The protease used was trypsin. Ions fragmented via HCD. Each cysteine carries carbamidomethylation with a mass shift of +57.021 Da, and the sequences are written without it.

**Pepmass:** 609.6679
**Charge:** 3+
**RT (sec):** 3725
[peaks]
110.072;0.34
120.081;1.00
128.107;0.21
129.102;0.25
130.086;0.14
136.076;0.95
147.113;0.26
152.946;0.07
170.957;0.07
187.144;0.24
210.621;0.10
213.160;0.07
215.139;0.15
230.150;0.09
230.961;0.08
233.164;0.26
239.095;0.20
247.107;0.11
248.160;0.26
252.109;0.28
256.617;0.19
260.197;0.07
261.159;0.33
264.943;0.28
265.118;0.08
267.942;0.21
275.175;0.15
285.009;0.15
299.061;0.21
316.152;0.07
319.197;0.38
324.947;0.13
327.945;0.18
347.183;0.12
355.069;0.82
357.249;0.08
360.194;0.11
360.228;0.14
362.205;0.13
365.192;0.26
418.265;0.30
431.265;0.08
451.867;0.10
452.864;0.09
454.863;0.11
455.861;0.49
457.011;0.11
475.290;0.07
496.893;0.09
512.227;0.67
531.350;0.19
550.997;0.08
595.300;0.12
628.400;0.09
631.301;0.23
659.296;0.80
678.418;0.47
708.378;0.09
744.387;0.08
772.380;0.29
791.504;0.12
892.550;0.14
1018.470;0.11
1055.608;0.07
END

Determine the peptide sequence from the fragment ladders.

A neutral mass of 1825.982 Da follows from the precursor at m/z 609.6679 with charge 3+.

y fragments, read from the C-terminus, starting with one water and one proton (19.018):
y1 147.113: +128.095 = K
y2 248.160: +101.047 = T
y3 319.197: +71.037 = A
y4 418.265: +99.068 = V
y5 531.350: +113.085 = L/I
y6 678.418: +147.068 = F
y7 791.504: +113.086 = L/I
y8 892.550: +101.046 = T
y9 1055.608: +163.058 = Y
Beyond the last y ion, up to the whole peptide (MH+): 771.38 = a gap (residues unknown)

Reading from the N-terminal end, the b series starts at a proton (1.007):
b2 252.109: +251.102 = a gap that could be H + N
b3 365.192: +113.083 = L/I
b4 512.227: +147.035 = M(+15.99)
b5 659.296: +147.069 = F
b6 772.380: +113.084 = L/I

Putting the steps together: (251.102 Da)LM[+15.9949]FLYTLFLVATK. This is not a full sequence. Read L as L or I.

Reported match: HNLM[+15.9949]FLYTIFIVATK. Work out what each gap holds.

Gap 251.102 -> HN (251.102)
Its calculated mass is 1825.980 Da, and the precursor gives 1825.982.

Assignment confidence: 99%
Labelled peaks:
F immonium	120.08
Y immonium	136.08
b5+	659.30
b4+	512.23
y6+	678.42
y3+	319.20
H immonium	110.07
internal-FL	261.16
y4+	418.27
b6+	772.38
b2+	252.11
b3+	365.19
y2+	248.16
y1+	147.11
internal-FL-CO	233.16
y1-H2O+	129.10
internal-TI-CO	187.14
a5+	631.30
b4++	256.62
y5+	531.35
internal-TI	215.14
internal-FIV	360.23
y1-NH3+	130.09
y8+	892.55
internal-TIF	362.21
y7+	791.50
b3-H2O+	347.18
b5-CH4SO+	595.30
internal-YT-H2O	247.11
y2-H2O+	230.15
b6-CH4SO+	708.38
a6+	744.39
internal-YT	265.12
internal-FIVA	431.27
internal-IV	213.16
y9+	1055.61
internal-TIFI	475.29